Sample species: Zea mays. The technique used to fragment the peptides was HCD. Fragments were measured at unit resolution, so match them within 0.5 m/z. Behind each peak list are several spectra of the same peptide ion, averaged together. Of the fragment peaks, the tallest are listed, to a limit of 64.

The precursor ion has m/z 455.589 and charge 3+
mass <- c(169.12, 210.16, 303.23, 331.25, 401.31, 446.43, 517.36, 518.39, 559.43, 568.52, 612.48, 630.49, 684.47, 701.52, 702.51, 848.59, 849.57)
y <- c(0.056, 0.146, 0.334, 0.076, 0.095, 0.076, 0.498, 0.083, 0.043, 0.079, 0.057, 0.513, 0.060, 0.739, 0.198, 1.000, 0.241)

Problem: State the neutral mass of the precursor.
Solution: M = (m/z − 1.00728) × 3 = 1363.745 Da.

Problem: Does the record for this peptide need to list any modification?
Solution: No.

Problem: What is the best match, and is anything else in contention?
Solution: SAASSIFAIVDRK, 99%

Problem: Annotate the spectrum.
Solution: 848.59 -> y7 | 701.52 -> y6 | 630.49 -> y5 | 517.36 -> y4 or b6 | 303.23 -> y2 | 849.57 -> y7 13C | 702.51 -> y6 13C | 401.31 -> y3-NH3 | 568.52 -> y10++ | 684.47 -> y6-NH3 | 612.48 -> y5-H2O | 559.43 -> y10-H2O++

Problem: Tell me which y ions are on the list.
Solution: y2, y5, y6, y7 and y10.

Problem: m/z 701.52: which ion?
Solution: The peak at m/z 701.52 belongs to y6, i.e. the last 6 residues (AIVDRK), charge 1+.